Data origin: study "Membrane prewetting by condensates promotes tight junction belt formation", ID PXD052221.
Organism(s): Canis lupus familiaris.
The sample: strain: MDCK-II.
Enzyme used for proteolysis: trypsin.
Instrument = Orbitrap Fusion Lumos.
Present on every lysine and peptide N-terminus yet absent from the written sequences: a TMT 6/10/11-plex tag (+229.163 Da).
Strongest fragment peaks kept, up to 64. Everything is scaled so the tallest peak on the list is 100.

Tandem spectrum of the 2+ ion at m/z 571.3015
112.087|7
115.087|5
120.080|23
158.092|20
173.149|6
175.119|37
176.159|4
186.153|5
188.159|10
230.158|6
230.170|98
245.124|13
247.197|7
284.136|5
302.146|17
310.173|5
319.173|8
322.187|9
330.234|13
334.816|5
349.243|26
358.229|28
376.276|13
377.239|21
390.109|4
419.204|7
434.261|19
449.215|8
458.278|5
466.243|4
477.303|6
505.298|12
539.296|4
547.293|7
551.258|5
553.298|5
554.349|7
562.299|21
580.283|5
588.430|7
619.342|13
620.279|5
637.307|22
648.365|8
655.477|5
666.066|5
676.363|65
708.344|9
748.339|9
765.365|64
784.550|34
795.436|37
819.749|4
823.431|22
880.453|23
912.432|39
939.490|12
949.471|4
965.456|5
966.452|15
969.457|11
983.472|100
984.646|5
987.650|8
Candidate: FGAGGGFGSR (very high, 99%)
Formula: C48[13C]4H77N14[15N]O14; Theoretical neutral mass: 1140.5879 Da; Mass error: +0.5 ppm; Explained intensity: 60%; Cleavages seen: 9 of 9; Protein: Keratin, type II cytoskeletal 1 (KRT1, P04264); Protein positions: 56-65; Organism: Homo sapiens; Termini: one end was not made by the enzyme
Matched peaks:
* 112.087 = imm. R-NH3
* 120.080 = imm. F
* 158.092 = y(1)-NH3
* 175.119 = y(1)
* 230.170 = intact tag
* 245.124 = y(2)-NH3
* 302.146 = y(3)-NH3
* 319.173 = y(3)
* 349.243 = a(1)
* 377.239 = b(1)
* 434.261 = b(2)
* 449.215 = y(4)-NH3
* 466.243 = y(4)
* 477.303 = a(3)
* 505.298 = b(3)
* 562.299 = p-H2O^2
* 580.283 = y(6)
* 619.342 = b(5)
* 620.279 = y(7)-NH3
* 637.307 = y(7)
* 648.365 = a(6)
* 676.363 = b(6)
* 708.344 = y(8)
* 748.339 = y(9)-NH3
* 765.365 = y(9)
* 795.436 = a(7)
* 823.431 = b(7)
* 880.453 = b(8)
* 949.471 = b(9)-H2O